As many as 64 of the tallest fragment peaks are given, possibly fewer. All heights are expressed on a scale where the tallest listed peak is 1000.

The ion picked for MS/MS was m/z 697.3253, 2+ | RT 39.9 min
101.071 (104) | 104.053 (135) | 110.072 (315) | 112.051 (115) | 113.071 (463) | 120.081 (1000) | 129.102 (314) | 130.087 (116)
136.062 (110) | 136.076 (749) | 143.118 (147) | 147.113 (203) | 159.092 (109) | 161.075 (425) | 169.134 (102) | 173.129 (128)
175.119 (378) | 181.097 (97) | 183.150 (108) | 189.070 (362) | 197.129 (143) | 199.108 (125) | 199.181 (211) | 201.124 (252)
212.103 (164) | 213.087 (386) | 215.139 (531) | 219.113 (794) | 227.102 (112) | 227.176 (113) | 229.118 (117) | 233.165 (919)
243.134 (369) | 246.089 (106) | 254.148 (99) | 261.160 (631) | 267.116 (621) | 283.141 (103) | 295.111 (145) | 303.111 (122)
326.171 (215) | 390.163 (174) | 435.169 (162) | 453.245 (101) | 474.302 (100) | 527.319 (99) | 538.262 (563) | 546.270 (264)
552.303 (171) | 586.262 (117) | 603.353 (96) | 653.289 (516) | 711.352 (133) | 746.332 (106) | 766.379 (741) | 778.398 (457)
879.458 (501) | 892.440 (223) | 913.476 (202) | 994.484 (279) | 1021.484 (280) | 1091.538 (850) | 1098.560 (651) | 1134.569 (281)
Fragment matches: [(175.119, "y(1) +R"), (538.262, "y(4) +AYE"), (653.289, "y(5) +D"), (766.379, "y(6) +L"), (879.458, "y(7) +I"), (994.484, "y(8) +D"), (1091.538, "y(9) +P"), (546.270, "y(9)++"), (189.070, "b(2) +GM"), (303.111, "b(3) +N"), (161.075, "a(2)"), (326.171, "internal PDI"), (104.053, "M immonium"), (136.076, "Y immonium")]
Assignment: GMNPDILDAYER, probability 99%
Calculated mass: 1392.6344 Da
Error: +1.2 ppm
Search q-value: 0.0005
Organism: Saccharomyces cerevisiae
Precursor neutral mass: 1392.636 Da
Cleavage: one end was not made by the enzyme
Order not fixed by the main ion series: G1-M2, A9-E11

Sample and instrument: Organism: Saccharomyces cerevisiae. Experimental condition: material: affinity-purified protein complexes from cell lysate; medium: YPD rich medium; time: grown to OD600 1.0; extract: anti-FLAG or IgG bead affinity purification, on-bead trypsin digest. Proteins were digested with trypsin. The peptide ions were fragmented by HCD; the mass spectrometer was Q Exactive HF.